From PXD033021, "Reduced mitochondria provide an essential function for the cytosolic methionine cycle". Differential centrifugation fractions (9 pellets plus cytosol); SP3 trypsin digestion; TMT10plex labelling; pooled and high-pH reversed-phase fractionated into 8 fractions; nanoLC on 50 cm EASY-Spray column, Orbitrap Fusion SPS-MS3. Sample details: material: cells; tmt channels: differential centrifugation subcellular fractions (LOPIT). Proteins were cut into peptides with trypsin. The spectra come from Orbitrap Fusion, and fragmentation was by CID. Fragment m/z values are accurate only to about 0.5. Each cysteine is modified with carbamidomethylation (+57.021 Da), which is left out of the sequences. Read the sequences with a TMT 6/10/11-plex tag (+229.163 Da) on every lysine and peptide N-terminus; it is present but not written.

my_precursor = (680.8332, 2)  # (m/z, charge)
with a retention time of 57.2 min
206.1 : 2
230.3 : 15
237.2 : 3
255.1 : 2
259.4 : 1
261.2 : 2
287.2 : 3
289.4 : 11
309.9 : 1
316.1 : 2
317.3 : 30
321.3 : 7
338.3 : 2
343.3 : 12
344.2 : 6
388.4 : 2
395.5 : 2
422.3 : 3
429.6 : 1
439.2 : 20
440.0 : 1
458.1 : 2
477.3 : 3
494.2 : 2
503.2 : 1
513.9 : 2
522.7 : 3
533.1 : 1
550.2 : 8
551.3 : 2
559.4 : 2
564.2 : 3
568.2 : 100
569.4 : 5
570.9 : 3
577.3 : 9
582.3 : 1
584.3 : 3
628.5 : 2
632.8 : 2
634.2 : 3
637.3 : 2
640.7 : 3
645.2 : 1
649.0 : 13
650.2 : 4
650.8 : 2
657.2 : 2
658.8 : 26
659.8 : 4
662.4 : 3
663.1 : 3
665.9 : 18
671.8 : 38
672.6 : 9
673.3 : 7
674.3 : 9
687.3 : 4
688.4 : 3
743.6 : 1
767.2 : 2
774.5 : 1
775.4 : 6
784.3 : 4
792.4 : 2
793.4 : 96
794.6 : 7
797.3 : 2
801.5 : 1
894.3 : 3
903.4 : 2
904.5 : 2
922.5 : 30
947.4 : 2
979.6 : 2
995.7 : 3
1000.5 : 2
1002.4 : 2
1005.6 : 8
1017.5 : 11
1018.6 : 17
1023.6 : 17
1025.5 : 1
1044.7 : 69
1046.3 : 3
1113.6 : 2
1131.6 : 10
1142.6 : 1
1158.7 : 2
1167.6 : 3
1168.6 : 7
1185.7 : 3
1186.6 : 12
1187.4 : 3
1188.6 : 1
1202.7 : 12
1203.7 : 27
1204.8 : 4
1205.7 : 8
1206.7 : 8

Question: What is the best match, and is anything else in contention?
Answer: SPYTDETYR
Certainty: 0.99

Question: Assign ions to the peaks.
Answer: 289.4 (a_1); 317.3 (b_1); 321.3 (y_2-NH3); 422.3 (y_3-NH3); 439.2 (y_3); 550.2 (y_4-H2O); 568.2 (y_4); 569.4 (y_4 13C); 577.3 (b_3); 671.8 (parent-H2O^2); 775.4 (b_5-H2O); 793.4 (b_5); 794.6 (b_5 13C); 904.5 (b_6-H2O); 922.5 (b_6); 947.4 (y_7); 1005.6 (b_7-H2O); 1023.6 (b_7); 1044.7 (y_8); 1168.6 (b_8-H2O); 1186.6 (b_8); 1187.4 (b_8 13C)

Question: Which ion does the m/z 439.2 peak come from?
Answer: m/z 439.2, ion y_3, the last 3 residues (TYR), charge 1+.

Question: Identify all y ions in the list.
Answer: y3, y4, y7 and y8.

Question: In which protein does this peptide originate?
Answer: Uncharacterized protein (PAPYR_5087, A0ABQ8UKT0), residues 643 to 651.

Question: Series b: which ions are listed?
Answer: b1, b3, b5, b6, b7 and b8.